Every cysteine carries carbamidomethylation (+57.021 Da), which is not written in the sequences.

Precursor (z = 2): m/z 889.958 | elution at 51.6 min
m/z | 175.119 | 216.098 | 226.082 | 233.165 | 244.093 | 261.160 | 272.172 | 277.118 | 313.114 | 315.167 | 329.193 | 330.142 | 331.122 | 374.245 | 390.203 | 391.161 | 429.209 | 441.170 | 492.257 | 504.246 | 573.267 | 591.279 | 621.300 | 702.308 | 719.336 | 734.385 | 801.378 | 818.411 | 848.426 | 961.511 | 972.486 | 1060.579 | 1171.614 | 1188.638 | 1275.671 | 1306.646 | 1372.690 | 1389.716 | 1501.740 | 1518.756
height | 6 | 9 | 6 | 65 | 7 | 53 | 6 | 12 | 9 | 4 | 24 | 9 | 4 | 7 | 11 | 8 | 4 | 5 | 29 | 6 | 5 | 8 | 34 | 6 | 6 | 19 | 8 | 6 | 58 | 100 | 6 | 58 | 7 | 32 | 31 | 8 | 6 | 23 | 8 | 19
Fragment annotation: 175.12 is y1, 216.10 is internal SQ, 226.08 is internal EN-H2O, 233.17 is a2, 244.09 is internal EN, 261.16 is b2, 272.17 is y2, 277.12 is internal FE, 313.11 is internal ENS-H2O, 315.17 is internal SQV, 329.19 is y3, 330.14 is internal NSQ, 331.12 is internal ENS, 390.20 is b3, 391.16 is internal FEN, 429.21 is internal NSQV, 492.26 is y4, 504.25 is b4, 573.27 is b5-H2O, 591.28 is b5, 621.30 is y5, 702.31 is b6-NH3, 719.34 is b6, 734.39 is y6, 801.38 is b7-NH3, 818.41 is b7, 848.43 is y7, 961.51 is y8, 1060.58 is y9, 1171.61 is y10-NH3, 1188.64 is y10, 1275.67 is y11, 1372.69 is y12-NH3, 1389.72 is y12, 1501.74 is y13-NH3, 1518.76 is y13
Likeliest peptide: LFENSQVLNIEYGPR - confident
Mods: none; Intensity explained: 96%

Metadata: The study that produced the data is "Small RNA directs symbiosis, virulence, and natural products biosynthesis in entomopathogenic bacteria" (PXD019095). The specimen is from Photorhabdus laumondii. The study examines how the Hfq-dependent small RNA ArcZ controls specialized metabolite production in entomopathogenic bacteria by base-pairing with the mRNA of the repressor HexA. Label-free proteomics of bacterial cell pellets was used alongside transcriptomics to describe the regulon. Proteins were cut into peptides with trypsin. Note that the instrument was Q Exactive.